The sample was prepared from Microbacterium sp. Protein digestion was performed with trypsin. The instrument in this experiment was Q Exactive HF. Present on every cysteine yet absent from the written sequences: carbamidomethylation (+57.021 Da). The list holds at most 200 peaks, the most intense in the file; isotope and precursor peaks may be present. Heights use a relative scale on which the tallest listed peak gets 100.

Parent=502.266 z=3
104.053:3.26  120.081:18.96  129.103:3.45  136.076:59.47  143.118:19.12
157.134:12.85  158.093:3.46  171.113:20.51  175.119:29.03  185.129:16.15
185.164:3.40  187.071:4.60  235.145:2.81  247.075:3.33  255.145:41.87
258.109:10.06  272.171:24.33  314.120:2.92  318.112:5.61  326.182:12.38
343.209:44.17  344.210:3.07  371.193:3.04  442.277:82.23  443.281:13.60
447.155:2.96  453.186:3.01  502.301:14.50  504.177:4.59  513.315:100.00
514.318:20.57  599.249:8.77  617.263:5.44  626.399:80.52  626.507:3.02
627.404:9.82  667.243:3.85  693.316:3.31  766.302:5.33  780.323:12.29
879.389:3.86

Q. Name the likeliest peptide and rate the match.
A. IGEAMDYVLAVAPR 99%

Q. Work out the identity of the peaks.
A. 104.05: M immonium | 136.08: Y immonium | 143.12: a2 | 157.13: internal LA-CO | 158.09: y1-NH3 | 171.11: b2 | 175.12: y1 | 185.13: internal LA | 187.07: internal GE | 247.08: internal MD | 255.15: y2-NH3 | 258.11: internal GEA | 272.17: y2 | 318.11: internal AMD | 326.18: y3-NH3 | 343.21: y3 | 344.21: y3 M+1 | 371.19: b4 | 442.28: y4 | 443.28: y4 M+1 | 447.16: internal EAMD | 513.32: y5 | 514.32: y5 M+1 | 599.25: b6-H2O | 617.26: b6 | 626.40: y6 | 627.40: y6 M+1 | 780.32: b7 | 879.39: b8

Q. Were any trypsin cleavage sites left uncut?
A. No.